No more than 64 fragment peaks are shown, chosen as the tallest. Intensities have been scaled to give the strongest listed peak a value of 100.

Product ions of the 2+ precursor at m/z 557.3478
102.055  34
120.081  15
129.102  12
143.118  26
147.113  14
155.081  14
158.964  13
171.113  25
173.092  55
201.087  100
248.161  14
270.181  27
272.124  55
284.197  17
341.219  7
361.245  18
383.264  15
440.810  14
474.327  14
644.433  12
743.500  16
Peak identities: imm E (102.055) | y1-H2O (129.102) | internal-AV-CO (143.118) | y1 (147.113) | internal-AV (171.113) | a2 (173.092) | b2 (201.087) | y2 (248.161) | internal-AVV (270.181) | b3 (272.124) | internal-AVL (284.197) | internal-AVVA (341.219) | y3 (361.245) | internal-VAVL (383.264) | y4 (474.327) | y6 (644.433) | y7 (743.500)
Peptide: AEAVVAVLLTK 99%
Calculated monoisotopic mass: 1112.6805 Da
Intensity explained: 89%
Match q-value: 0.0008
From protein: Fatty acid synthase (Fasn, P12785)
Location: 225-235
Order not fixed by the main ion series: A1-E2, A6-V7

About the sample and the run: The sample was obtained from Rattus norvegicus. Conditions of this sample: method: nanoLC-MS/MS, data-dependent acquisition, label-free. Digestion: trypsin.